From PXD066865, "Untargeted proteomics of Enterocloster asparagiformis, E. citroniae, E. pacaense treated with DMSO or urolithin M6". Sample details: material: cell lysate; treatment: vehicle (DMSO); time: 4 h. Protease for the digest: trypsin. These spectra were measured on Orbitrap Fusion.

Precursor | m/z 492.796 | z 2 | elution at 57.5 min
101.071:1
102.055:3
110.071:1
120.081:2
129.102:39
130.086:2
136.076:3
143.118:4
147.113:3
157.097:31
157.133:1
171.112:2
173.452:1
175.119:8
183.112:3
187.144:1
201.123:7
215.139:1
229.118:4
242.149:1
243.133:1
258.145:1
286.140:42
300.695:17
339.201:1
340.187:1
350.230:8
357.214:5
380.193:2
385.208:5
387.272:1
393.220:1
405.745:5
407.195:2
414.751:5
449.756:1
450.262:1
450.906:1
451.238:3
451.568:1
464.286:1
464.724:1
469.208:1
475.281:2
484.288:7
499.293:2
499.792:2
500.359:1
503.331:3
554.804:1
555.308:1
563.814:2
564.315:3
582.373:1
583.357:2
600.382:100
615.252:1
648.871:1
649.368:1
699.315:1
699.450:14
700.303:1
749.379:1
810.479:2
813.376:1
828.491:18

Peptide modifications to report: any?
No reportable modification.

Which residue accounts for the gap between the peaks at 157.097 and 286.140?
Delta = 129.043; match: glutamate (E) (residue mass 129.043).

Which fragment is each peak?
y1: 175.119
y4: 503.331
y5: 600.382
y5^2+: 300.695
y6: 699.450
y6^2+: 350.230
y7: 828.491
y7^2+: 414.751
y8^2+: 464.286
b2: 157.097
b3: 286.140
b4: 385.208
b8: 810.479
y5-H2O: 582.373
y5-NH3: 583.357
a2: 129.102
a3: 258.145
a4: 357.214
precursor-NH3^2+: 484.288
int. SL-H2O: 183.112
int. SL: 201.123
int. VE: 229.118
Imm-E: 102.055

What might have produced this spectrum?
GVEVPSLKR
Confidence: 0.99
Also possible: none

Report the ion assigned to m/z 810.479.
The ion observed at m/z 810.479 is b8. It represents the first 8 residues (GVEVPSLK), charge 1+.